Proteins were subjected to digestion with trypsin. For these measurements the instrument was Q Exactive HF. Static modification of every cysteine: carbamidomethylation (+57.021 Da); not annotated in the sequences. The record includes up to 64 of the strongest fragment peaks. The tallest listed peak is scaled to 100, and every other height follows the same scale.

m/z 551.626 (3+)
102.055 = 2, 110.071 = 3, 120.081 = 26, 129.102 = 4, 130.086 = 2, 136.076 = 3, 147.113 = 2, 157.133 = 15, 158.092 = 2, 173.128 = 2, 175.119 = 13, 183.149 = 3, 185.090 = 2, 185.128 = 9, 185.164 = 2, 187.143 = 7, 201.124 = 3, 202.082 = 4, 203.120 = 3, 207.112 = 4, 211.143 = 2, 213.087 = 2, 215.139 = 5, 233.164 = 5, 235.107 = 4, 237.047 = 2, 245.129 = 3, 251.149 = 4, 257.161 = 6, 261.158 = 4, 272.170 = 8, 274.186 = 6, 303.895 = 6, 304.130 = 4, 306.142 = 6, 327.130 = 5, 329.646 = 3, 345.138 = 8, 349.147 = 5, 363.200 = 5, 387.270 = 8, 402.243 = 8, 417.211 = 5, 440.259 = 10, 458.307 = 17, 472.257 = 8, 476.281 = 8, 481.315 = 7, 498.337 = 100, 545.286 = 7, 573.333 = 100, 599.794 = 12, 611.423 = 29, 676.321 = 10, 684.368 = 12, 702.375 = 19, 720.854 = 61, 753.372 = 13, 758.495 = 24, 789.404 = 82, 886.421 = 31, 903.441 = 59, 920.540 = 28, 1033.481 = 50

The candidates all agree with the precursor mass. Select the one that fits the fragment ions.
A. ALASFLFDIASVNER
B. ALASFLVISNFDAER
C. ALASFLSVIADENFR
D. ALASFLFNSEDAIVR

Answer: D
b and y ions matched to peaks: 3 for A, 2 for B, 2 for C and 9 for D.

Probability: 99%
Peak labels: y1+ 175.119 | y2+ 274.186 | y3+ 387.270 | y4+ 458.307 | y5+ 573.333 | y6+ 702.375 | y7+ 789.404 | y8+ 903.441 | b2+ 185.128 | y1-NH3+ 158.092 | y2-NH3+ 257.161 | y6-H2O+ 684.368 | y8-NH3+ 886.421 | y9-NH3+ 1033.481 | b5-H2O+ 472.257 | a2+ 157.133 | int. NS 202.082 | int. SF-CO 207.112 | int. FL-CO 233.164 | int. SF 235.107 | int. FL 261.158 | int. ASF 306.142 | int. FNS 349.147 | immonium E 102.055 | immonium F 120.081